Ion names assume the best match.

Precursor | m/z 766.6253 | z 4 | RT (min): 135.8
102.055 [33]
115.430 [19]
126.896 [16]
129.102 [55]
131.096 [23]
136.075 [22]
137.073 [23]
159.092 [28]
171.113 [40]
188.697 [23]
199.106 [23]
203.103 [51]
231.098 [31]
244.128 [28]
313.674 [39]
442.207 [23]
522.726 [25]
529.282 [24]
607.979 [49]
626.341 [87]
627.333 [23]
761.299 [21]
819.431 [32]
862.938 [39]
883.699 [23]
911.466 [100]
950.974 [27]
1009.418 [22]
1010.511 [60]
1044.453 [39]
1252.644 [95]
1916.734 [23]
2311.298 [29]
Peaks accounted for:
- 529.282: y4+
- 626.341: y5+
- 313.674: y5++
- 1252.644: y11+
- 819.431: y14++
- 862.938: y15++
- 911.466: y16++
- 607.979: y16+++
- 1010.511: y18++
- 231.098: b2+
- 1044.453: b9+
- 522.726: b9++
- 203.103: a2+
- 171.113: internal PT-CO
- 199.106: internal PT
- 244.128: internal DK
- 442.207: internal PSWA
- 102.055: imm. E
- 159.092: imm. W
Candidates, best first:
- TEDKPTENEPTPSWAKPGTEELPPWAR | 0.90
Modified residues: none
Calculated monoisotopic mass: 3062.4621 Da
Share of listed intensity explained: 71%
Protein's organism: Physcomitrium patens

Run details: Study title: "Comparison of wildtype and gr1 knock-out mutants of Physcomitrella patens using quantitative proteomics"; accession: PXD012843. The sample was prepared from Physcomitrium patens. Conditions of this sample: material: protonema; treatment: low light; mixed genotypes: wild type background (plastid roGFP2 sensor line) and gr1 knockout. The sample was digested using trypsin. Acquired on Q Exactive with HCD.